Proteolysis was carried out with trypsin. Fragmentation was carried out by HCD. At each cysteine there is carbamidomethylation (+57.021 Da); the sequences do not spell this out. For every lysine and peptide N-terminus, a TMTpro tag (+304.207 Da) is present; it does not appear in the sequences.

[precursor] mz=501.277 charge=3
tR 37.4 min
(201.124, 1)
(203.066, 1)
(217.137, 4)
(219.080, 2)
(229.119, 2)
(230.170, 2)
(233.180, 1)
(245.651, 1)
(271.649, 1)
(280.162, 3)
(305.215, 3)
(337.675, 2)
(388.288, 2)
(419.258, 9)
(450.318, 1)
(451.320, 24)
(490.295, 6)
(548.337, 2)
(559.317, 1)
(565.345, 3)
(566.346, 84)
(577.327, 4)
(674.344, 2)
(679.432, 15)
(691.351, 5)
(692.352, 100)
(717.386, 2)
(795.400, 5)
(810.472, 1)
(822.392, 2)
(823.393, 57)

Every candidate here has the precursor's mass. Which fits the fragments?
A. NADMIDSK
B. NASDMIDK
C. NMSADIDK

B: NASDMIDK. For the b and y ions, the match counts are 3 for A, 9 for B and 5 for C.

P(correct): 99%
Explained peaks: 451.320 y(1) | 566.346 y(2) | 679.432 y(3) | 810.472 y(4) | 419.258 b(1) | 490.295 b(2) | 577.327 b(3) | 692.352 b(4) | 823.393 b(5) | 548.337 y(2)-H2O | 559.317 b(3)-H2O | 674.344 b(4)-H2O | 795.400 a(5) | 201.124 internal ID-CO | 203.066 internal SD | 229.119 internal ID | 305.215 tag ion